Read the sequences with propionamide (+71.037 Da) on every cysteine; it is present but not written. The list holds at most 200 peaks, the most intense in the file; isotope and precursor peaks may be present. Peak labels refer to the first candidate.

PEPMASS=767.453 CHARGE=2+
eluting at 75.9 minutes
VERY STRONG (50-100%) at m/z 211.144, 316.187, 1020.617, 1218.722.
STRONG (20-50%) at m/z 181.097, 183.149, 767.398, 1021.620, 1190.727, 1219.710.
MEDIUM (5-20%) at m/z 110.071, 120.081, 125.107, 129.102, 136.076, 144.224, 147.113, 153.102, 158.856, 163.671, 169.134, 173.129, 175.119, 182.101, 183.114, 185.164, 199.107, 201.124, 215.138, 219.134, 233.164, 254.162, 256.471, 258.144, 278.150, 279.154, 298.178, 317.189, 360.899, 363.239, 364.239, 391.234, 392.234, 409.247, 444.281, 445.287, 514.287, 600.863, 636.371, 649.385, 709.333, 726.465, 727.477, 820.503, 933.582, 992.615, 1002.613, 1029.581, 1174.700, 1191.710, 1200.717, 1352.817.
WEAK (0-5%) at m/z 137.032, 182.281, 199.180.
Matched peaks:
219.134: y2+
316.187: y3+
514.287: y5+
254.162: b2+
820.503: b8+
933.582: b9+
1020.617: b10+
1218.722: b12+
201.124: y2-H2O+
298.178: y3-H2O+
1002.613: b10-H2O+
1200.717: b12-H2O+
600.863: b12-H2O++
649.385: b13-H2O++
1190.727: a12+
409.247: internal PTPL
317.189: y3+ 13C
1021.620: b10+ 13C
Possible sequences:
1. RPGPLLSVLSPTPLS - 90%
Explained intensity: 41%
Backbone bonds with an ion: 6 of 14
Precursor neutral mass: 1532.891 Da
Cleavage: one end was not made by the enzyme

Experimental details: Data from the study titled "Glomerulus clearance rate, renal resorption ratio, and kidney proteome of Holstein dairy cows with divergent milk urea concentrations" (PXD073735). Species: Bos taurus. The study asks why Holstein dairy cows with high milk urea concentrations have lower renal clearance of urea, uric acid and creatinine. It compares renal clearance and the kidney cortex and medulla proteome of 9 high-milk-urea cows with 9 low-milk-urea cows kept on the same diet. Sample conditions: strain: German Holstein; material: kidney cortex and medulla; medium: total mixed ration, 15% crude protein. Digested with trypsin. Spectra were acquired on Q Exactive HF.